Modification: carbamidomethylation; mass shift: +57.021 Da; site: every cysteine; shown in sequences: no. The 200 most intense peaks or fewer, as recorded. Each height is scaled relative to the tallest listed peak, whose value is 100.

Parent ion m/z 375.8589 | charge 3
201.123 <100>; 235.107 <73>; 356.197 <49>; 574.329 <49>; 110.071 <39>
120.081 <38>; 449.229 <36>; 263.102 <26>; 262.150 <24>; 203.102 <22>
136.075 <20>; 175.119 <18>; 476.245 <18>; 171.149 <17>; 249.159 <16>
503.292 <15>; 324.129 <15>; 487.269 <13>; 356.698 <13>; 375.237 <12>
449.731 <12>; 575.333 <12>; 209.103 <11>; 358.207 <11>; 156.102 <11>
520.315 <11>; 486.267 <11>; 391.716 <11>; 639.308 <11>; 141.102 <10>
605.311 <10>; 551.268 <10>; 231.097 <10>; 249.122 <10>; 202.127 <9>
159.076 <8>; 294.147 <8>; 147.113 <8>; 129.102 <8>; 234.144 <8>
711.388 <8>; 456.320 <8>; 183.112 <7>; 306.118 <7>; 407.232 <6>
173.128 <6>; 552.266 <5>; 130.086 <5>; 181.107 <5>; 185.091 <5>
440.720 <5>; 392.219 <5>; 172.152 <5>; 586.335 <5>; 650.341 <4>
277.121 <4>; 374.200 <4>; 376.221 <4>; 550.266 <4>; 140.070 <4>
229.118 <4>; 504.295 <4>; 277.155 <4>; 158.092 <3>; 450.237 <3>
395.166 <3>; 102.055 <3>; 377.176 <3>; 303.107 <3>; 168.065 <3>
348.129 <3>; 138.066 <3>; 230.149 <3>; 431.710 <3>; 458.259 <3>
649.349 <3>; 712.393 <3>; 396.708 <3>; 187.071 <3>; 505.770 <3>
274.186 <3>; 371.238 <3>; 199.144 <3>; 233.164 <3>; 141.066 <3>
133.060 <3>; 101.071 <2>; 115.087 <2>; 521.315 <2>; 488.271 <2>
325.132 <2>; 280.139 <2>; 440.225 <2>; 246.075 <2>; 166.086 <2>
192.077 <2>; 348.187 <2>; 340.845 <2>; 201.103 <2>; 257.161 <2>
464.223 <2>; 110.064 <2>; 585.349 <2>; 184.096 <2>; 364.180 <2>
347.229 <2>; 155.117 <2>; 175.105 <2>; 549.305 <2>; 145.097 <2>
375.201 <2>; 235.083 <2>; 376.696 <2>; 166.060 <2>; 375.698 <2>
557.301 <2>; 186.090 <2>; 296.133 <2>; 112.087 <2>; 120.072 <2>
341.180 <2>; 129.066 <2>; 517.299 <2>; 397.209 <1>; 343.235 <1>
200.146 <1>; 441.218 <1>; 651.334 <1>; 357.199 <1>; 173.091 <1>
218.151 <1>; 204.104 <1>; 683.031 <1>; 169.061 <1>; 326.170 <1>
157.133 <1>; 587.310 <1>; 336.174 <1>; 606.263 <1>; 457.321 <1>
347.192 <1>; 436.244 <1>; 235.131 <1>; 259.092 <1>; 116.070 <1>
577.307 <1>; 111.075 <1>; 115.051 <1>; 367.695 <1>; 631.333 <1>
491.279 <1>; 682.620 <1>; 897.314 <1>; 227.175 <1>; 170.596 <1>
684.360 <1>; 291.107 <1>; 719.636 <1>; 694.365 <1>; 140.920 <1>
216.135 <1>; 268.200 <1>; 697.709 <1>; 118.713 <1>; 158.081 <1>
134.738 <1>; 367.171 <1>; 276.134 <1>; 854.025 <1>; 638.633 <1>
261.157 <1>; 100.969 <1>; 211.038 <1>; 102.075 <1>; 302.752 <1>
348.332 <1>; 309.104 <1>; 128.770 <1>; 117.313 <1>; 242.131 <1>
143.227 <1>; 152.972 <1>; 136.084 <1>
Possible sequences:
- DIDAHAQTVR, probability 99%
Mods: none | Theoretical neutral mass: 1124.5574 Da | Explained intensity: 41% | Bonds covered: 8 of 9 | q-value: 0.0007 | Residues whose order the peaks leave open: Q7-T8
Assignments: 101.07 imm Q, 110.07 imm H, 111.08 imm H isotope, 112.09 imm R-NH3, 158.09 y1-NH3, 175.12 y1, 201.12 a2, 202.13 a2 isotope, 229.12 b2, 257.16 y2-NH3, 274.19 y2, 280.14 int AHA, 324.13 int DAH, 325.13 int DAH isotope, 347.19 y6-H2O++, 356.20 y6++, 356.70 y6++ isotope, 357.20 y6++ 2nd isotope, 358.21 y3-NH3, 391.72 y7++, 392.22 y7++ isotope, 395.17 int DAHA, 440.23 y8-H2O++, 440.72 y8-NH3++, 441.22 y8-NH3++ isotope, 449.23 y8++, 449.73 y8++ isotope, 450.24 y8++ 2nd isotope, 486.27 y4-NH3, 503.29 y4, 504.30 y4 isotope, 505.77 y9++, 557.30 y5-NH3, 574.33 y5, 575.33 y5 isotope, 694.37 y6-NH3, 711.39 y6, 712.39 y6 isotope

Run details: Sample from Marchantia polymorpha. The sample: run type: fraction series; material: thallus with rhizoids; pooled conditions: Tak-1, Tak-2, Mpfer-1, Mpmri-1; extract: strong cation exchange fractionation; fraction: SCX fraction 5. The peptides result from digestion with trypsin. Precursors were fragmented using HCD; instrument: Q Exactive Plus.